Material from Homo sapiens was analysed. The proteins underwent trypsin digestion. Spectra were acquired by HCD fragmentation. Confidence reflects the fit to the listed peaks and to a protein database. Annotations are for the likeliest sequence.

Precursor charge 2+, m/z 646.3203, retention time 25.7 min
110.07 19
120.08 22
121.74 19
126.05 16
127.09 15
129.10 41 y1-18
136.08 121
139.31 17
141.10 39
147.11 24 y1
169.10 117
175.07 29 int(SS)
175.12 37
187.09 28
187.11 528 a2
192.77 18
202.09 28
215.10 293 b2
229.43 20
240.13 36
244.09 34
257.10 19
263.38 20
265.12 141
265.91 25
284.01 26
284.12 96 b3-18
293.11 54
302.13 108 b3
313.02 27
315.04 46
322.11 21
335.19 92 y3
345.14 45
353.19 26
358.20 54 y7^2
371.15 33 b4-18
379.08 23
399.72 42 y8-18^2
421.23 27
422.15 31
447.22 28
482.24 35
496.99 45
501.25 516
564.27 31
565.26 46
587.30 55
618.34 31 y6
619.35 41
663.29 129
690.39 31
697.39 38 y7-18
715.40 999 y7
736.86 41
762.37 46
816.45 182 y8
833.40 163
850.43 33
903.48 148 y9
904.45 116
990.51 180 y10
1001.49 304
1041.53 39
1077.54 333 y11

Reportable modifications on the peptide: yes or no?
No.

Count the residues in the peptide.
A total of 13 residues.

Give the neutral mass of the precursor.
With 1.00728 as the proton mass, (m/z − 1.00728) × 2 = 1290.626 Da.

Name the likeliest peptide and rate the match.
{"DVSSSTPPSVTSK": 0.99}